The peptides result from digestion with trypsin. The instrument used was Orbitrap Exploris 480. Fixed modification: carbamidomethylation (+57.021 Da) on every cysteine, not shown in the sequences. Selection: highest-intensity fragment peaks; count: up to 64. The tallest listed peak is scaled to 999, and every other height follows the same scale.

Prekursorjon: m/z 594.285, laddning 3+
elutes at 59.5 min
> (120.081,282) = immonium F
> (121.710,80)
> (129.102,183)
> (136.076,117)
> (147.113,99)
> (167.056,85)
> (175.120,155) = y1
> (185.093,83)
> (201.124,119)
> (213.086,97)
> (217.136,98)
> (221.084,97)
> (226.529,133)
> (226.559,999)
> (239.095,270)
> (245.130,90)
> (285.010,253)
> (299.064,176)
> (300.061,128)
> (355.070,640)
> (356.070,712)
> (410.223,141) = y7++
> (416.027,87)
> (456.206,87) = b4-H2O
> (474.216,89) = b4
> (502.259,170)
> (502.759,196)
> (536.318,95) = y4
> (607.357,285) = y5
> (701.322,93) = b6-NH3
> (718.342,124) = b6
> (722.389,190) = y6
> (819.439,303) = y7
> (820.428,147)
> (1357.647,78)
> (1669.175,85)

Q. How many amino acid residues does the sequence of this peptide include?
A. 15 amino acid residues.

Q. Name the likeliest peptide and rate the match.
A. KEDTPFEDPDATFIR (confidence 0.99)

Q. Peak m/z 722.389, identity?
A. The annotation at m/z 722.389 is y6, which stands for the last 6 residues (DATFIR), charge 1+.

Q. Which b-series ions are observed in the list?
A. b4 and b6.

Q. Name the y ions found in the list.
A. y1, y4, y5, y6 and y7.